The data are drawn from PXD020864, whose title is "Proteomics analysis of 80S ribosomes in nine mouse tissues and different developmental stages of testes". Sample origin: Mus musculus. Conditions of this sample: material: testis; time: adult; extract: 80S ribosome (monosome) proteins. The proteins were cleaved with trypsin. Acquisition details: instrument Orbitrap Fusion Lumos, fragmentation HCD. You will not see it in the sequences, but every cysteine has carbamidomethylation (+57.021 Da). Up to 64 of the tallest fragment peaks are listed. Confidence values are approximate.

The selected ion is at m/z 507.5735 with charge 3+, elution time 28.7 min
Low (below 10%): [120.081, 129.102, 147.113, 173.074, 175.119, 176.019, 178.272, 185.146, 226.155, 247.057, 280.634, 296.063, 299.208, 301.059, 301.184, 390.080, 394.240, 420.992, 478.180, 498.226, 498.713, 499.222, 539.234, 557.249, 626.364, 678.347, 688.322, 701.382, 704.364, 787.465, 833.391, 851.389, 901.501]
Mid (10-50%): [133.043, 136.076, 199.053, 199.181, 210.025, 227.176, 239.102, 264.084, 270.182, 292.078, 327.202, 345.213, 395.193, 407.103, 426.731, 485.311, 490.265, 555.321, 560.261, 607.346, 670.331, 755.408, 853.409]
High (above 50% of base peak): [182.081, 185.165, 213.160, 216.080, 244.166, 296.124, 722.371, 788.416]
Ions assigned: 175.119: y1 +R | 560.261: y4 +PCQ | 280.634: y4^2 | 688.322: y5 +Q | 851.389: y6 +Y | 557.249: b5 | 670.331: b6 +I | 833.391: b7 +Y | 539.234: b5-H2O | 120.081: imm F | 133.043: imm C(cam) | 136.076: imm Y
Top hit: HQGSFIYQPCQR (confidence 90%)
PTMs: only the fixed ones; Chemical formula: C66H97N21O19S; Monoisotopic mass: 1519.6990 Da; Precursor error: -0.2 ppm; Intensity explained: 11%; Protein: Tumor protein p53-inducible nuclear protein 2 (Tp53inp2, Q8CFU8); Location: 206-217; Measured neutral mass: 1519.699 Da
Likely co-fragmented peptide: CMDVYTPK (2+, m/z 507.22): 147.113: y1 | 244.166: y2 | 292.078: b2 | 345.213: y3 | 407.103: b3 | 607.346: y5 | 722.371: y6 | 853.409: y7